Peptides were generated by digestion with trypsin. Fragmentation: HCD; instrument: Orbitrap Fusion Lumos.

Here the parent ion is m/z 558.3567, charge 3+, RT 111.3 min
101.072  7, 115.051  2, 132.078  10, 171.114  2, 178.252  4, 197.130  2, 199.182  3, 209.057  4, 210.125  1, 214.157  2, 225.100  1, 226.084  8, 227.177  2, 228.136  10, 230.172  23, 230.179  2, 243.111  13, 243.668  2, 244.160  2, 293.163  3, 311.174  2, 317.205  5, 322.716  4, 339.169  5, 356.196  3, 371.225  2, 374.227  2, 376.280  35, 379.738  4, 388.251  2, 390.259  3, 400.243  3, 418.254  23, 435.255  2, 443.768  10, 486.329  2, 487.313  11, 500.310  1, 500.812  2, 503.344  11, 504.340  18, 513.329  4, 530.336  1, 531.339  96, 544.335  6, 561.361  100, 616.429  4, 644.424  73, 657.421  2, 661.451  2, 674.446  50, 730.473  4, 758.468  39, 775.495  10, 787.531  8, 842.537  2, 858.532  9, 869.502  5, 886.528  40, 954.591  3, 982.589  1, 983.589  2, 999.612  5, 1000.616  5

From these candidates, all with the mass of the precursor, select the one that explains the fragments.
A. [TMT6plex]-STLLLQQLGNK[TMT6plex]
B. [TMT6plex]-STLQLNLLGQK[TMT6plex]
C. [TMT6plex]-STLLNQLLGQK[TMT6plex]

Chosen: C ([TMT6plex]-STLLNQLLGQK[TMT6plex]).

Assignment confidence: 0.99
Fragment assignments: {"561.361": "y3", "531.339": "b3", "644.424": "b4", "674.446": "y4", "886.528": "b6", "758.468": "b5", "376.280": "y1", "418.254": "b2", "230.172": "cleaved tag", "504.340": "y2", "243.111": "int(NQ)", "503.344": "a3", "487.313": "y2-17", "228.136": "int(LN)", "858.532": "a6", "787.531": "y5", "101.072": "immonium Q", "544.335": "y3-17", "869.502": "b6-17", "1000.616": "b7 iso1", "317.205": "b1", "999.612": "b7", "616.429": "a4", "730.473": "a5", "513.329": "b3-18", "356.196": "int(LNQ)", "400.243": "b2-18", "390.259": "a2", "199.182": "int(LL-28)", "244.160": "y2-17^2", "657.421": "y4-17", "171.114": "int(LG)", "227.177": "int(LL)", "486.329": "y2-18", "982.589": "b7-17"}